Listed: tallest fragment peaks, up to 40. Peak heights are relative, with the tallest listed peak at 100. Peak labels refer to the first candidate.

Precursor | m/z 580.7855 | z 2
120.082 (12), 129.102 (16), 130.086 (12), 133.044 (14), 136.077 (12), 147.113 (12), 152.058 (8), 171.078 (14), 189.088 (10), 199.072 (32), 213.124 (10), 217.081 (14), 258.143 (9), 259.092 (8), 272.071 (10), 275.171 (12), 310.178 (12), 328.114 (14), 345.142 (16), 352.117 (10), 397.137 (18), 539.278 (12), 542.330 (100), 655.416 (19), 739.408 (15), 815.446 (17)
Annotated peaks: 147.113 -> y_1; 275.171 -> y_2; 542.330 -> y_5; 655.416 -> y_6; 815.446 -> y_7; 217.081 -> b_2; 129.102 -> y_1-H2O; 130.086 -> y_1-NH3; 258.143 -> y_2-NH3; 199.072 -> b_2-H2O; 328.114 -> b_3-H2O; 189.088 -> a_2; 133.044 -> imm(C(cam))
Possible identities:
- ESEC(+57.02)LPAVQK	99%
PTMs: carbamidomethylation on C4; Formula: C48H81N13O18S; Theoretical neutral mass: 1159.5543 Da; Precursor error: +1.8 ppm; Matched intensity: 64%; Bonds covered: 6 of 9; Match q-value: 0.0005; Protein: Carboxypeptidase (AO090012000706, Q2UC77); Cleavage: one end was not made by the enzyme

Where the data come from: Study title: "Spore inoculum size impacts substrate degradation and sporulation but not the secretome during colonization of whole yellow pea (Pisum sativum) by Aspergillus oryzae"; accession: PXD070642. Species in the dataset: Lathyrus oleraceus and Aspergillus oryzae RIB40. Sample conditions: material: aqueous extract of colonized pea; time: 7 days; medium: whole yellow pea (solid-state fermentation). Protease used: trypsin. Run on Orbitrap Exploris 480.